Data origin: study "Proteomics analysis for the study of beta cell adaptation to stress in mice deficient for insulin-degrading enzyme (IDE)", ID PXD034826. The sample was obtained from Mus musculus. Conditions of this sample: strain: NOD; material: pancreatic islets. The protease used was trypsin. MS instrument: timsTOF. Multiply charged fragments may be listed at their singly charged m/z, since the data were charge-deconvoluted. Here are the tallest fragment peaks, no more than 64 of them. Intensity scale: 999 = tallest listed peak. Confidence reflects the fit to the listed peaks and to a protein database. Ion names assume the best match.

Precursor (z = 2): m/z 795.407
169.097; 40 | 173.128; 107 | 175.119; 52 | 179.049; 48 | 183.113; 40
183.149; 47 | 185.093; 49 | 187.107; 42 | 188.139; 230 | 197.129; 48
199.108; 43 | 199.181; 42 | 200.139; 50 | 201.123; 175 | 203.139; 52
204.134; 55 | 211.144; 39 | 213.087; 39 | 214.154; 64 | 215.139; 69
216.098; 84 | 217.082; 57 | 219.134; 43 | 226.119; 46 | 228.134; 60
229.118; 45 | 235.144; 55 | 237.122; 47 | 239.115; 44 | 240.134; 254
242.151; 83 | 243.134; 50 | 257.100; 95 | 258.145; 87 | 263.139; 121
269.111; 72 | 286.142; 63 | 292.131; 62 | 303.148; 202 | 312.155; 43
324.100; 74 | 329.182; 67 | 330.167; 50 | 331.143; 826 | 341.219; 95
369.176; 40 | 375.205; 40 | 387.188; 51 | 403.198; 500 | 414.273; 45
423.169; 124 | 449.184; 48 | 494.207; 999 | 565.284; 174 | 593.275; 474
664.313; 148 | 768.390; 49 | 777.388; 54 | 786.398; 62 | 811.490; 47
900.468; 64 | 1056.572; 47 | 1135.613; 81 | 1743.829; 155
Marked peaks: 173.128: a2, 183.113: b2-H2O, 201.123: b2, 219.134: y2, 312.155: b3-NH3, 329.182: b3, 330.167: y3-H2O, 768.390: b7-H2O, 786.398: b7
Top hit: SLQEQTVQLQSELS
Confidence: tentative
Precursor neutral mass: 1588.799 Da